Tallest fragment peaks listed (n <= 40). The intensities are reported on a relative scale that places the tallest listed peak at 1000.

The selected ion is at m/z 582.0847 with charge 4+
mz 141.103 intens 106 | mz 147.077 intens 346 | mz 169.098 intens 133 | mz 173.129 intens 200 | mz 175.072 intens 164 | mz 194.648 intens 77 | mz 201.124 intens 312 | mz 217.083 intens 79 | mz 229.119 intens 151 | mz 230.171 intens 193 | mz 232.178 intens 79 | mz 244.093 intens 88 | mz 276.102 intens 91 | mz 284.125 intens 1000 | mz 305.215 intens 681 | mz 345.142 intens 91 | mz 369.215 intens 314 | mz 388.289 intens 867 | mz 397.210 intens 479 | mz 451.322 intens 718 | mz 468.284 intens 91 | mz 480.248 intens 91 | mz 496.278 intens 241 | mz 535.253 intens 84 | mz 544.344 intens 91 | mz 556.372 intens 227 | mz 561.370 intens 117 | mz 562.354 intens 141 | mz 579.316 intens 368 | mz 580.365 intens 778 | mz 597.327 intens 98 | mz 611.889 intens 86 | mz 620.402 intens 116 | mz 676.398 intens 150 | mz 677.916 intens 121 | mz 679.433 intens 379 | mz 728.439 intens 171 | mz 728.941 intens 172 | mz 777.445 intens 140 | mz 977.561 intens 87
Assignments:
284.125	int PAD
580.365	y2+
451.322	y1+
305.215	intact tag
397.210	int PADL
679.433	y3+
147.077	a2+
496.278	int PADLV
556.372	y4++
728.941	y7++ isotope
728.439	y7++
175.072	b2+
676.398	int DQK(+304.21)
562.354	y2-H2O+
777.445	int TDQK(+304.21)
677.916	y6++
620.402	y5++
597.327	int PADLVT
345.142	int TDQ
611.889	y5-NH3++
Proposed peptide: SSPADLVTVTDQK(+304.21)VEK(+304.21) (confidence 99%)
Calculated mass: 2324.3084 Da; Error: +0.5 ppm; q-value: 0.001; Source protein: Inositol monophosphatase 1 (Impa1, O55023); Location: 37-52; Species: Mus musculus; Neutral mass: 2324.310 Da

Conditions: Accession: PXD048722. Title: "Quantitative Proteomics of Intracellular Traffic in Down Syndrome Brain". Taxonomy: Mus musculus. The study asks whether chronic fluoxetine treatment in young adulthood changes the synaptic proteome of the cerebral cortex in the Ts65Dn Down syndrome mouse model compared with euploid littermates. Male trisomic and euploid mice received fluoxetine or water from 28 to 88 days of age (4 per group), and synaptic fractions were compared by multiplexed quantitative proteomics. The sample: strain: Ts65Dn x B6C3F1 offspring; material: cerebral cortex synaptic fraction; extract: Triton-insoluble synaptic fraction. Protein digestion was performed with trypsin. Measured on Orbitrap Fusion.